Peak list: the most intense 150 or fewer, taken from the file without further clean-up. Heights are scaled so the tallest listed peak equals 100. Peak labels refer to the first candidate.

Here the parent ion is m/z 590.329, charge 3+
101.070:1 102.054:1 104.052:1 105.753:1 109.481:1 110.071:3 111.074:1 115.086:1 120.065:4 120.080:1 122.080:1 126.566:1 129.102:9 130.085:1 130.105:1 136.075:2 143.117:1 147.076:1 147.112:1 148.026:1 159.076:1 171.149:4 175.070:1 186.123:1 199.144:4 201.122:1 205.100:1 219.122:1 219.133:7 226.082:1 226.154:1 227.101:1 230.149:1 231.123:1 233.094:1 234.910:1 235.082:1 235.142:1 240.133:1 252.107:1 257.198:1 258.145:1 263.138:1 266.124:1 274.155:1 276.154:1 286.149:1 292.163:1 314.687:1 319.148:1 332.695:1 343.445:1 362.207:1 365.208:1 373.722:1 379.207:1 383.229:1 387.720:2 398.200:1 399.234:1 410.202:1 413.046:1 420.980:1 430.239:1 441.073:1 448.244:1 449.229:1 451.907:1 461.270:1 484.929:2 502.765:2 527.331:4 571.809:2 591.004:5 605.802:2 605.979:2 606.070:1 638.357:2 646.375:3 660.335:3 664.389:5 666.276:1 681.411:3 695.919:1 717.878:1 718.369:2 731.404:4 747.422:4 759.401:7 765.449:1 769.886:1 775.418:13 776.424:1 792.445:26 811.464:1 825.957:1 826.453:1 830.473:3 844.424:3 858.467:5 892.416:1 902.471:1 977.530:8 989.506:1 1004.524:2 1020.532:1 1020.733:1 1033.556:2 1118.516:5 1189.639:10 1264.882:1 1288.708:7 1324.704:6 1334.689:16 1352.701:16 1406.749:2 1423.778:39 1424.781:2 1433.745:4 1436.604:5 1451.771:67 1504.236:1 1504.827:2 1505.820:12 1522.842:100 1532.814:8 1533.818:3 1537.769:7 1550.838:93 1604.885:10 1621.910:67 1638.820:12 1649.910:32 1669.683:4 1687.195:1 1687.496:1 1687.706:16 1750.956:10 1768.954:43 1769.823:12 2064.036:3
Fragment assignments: 120.065 [y(1)] | 219.133 [y(2)] | 765.449 [y(7)] | 383.229 [y(7)(2+)] | 977.530 [y(9)] | 286.149 [b(2)] | 399.234 [b(3)] | 527.331 [b(4)] | 664.389 [b(5)] | 332.695 [b(5)(2+)] | 792.445 [b(6)] | 1004.524 [b(8)] | 502.765 [b(8)(2+)] | 1189.639 [b(10)] | 1352.701 [b(11)] | 1451.771 [b(12)] | 1550.838 [b(13)] | 1649.910 [b(14)] | 201.122 [y(2)-H2O] | 1621.910 [y(14)-H2O] | 811.464 [y(14)-H2O(2+)] | 646.375 [b(5)-H2O] | 775.418 [b(6)-NH3] | 387.720 [b(6)-H2O(2+)] | 1334.689 [b(11)-H2O] | 717.878 [b(12)-NH3(2+)] | 102.054 [a(1)] | 1324.704 [a(11)] | 1423.778 [a(12)] | 1522.842 [a(13)] | 1768.954 [precursor] | 171.149 [int(VV-CO)] | 186.123 [int(GK)] | 199.144 [int(VV)] | 235.142 [int(YV-CO)] | 263.138 [int(YV)] | 266.124 [int(HQ)] | 292.163 [int(KY)] | 362.207 [int(YVV)] | 398.200 [int(PDGK)] | 660.335 [int(PDGKYV)] | 101.070 [Imm-Q] | 110.071 [Imm-H] | 136.075 [Imm-Y] | 111.074 [Imm-H isotope] | 776.424 [b(6)-NH3 isotope] | 1424.781 [a(12) isotope]
Hits:
1. ERLKHQPDGKYVVVT (99%)
Mods: none | Matched intensity: 74% | Bond coverage: 11 of 14 | Source protein: C-1-tetrahydrofolate synthase, cytoplasmic (MTHFD1, A4FUD0) | Protein positions: 361-375 | Measured neutral mass: 1767.965 Da | Residues whose order the peaks leave open: E1-R2, P7-D8, G9-K10

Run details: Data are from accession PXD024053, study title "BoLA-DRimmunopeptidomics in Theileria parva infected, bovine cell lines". Source species: Bos taurus. Prep note: protease digestion skipped.